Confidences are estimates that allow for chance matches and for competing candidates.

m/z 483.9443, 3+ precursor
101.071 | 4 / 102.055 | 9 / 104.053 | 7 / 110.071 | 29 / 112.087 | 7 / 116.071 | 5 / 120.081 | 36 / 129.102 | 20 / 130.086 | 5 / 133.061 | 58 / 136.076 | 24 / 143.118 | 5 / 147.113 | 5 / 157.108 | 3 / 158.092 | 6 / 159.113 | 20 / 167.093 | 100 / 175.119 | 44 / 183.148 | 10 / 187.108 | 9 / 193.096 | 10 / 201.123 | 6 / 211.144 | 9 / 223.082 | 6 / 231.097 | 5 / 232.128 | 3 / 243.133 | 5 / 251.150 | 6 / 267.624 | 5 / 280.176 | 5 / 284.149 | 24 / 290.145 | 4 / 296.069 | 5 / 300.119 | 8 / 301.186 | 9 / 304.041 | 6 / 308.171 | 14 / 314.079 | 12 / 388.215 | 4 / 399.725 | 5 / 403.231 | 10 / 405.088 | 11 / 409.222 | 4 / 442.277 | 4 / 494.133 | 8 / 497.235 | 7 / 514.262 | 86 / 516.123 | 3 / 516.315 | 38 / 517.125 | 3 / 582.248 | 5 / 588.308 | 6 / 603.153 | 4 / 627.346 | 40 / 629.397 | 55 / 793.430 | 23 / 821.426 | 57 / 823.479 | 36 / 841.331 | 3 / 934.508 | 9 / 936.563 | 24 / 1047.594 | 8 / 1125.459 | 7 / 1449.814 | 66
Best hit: RIEDIH[+57.0215]LLVER
Confidence: 90%
Other contenders: none
Modifications: carbamidomethylation on H6
Error: +0.8 ppm
Taxon: Homo sapiens
Measured neutral mass: 1448.811 Da
Stretches of unproven order: R1-D4, V9-E10
Fragment assignments:
| m/z | ion |
|---|---|
| 175.119 | y1+ |
| 403.231 | y3+ |
| 516.315 | y4+ |
| 629.397 | y5+ |
| 823.479 | y6+ |
| 936.563 | y7+ |
| 514.262 | b4+ |
| 627.346 | b5+ |
| 821.426 | b6+ |
| 934.508 | b7+ |
| 1047.594 | b8+ |
| 157.108 | y1-H2O+ |
| 158.092 | y1-NH3+ |
| 497.235 | b4-NH3+ |
| 793.430 | a6+ |
| 1449.814 | precursor+ |
| 243.133 | internal IE |
| 280.176 | internal IH[+57.0215]-CO |
| 308.171 | internal IH[+57.0215] |
| 102.055 | imm. E |
| 110.071 | imm. H |
| 112.087 | imm. R-NH3 |

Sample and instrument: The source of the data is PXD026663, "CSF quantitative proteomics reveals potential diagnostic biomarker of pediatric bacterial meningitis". Sampled organism(s): Homo sapiens. Sample conditions: material: cerebrospinal fluid. Protease used: trypsin. The data come from Q Exactive. Multiply charged fragments may be listed at their singly charged m/z, since the data were charge-deconvoluted.